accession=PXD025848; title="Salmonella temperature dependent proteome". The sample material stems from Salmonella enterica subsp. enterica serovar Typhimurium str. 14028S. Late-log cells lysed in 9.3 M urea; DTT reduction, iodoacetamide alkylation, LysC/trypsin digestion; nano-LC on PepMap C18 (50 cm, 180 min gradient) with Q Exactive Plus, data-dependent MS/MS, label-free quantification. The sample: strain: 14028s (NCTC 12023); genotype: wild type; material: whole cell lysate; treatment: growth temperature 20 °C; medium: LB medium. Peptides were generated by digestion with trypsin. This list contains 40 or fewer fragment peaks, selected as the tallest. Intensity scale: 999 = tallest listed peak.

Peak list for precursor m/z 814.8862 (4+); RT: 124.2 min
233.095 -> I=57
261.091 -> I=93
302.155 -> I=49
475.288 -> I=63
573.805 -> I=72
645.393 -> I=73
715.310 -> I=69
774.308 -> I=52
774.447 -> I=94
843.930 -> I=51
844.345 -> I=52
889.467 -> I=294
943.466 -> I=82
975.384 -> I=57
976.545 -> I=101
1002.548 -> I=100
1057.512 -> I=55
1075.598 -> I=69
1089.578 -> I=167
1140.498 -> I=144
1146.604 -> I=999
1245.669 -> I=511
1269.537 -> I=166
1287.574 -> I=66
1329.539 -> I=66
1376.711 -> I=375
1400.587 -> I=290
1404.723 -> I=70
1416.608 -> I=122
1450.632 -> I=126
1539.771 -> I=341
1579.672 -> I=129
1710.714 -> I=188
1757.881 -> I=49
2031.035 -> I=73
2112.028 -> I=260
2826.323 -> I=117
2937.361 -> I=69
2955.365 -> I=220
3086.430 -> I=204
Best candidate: GIMEGEYDHLPEQAFYMVGSIDEAVEKAK, probability 99%
PTMs: none
Chemical formula: C144H218N34O48S2
Theoretical neutral mass: 3255.5104 Da
Mass error: +1.6 ppm
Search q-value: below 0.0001
Residues whose order the peaks leave open: G1-I2, G5-L10, P11-E12, A24-V25, E26-K29
Matched peaks:
| m/z | ion |
|---|---|
| 1146.604 | y11 |
| 1245.669 | y12 |
| 1376.711 | y13 |
| 1539.771 | y14 |
| 889.467 | y8 |
| 2112.028 | y19 |
| 2955.365 | y26 |
| 3086.430 | y27 |
| 1089.578 | y10 |
| 2826.323 | y25 |
| 1002.548 | y9 |
| 774.447 | y7 |
| 261.091 | internal-ME |
| 943.466 | y17 2+ |
| 645.393 | y6 |
| 573.805 | y11 2+ |
| 2937.361 | y26-H2O |
| 475.288 | y4 |
| 233.095 | internal-ME-CO |
| 843.930 | y15 2+ |
| 1757.881 | y16 |
| 302.155 | b3 |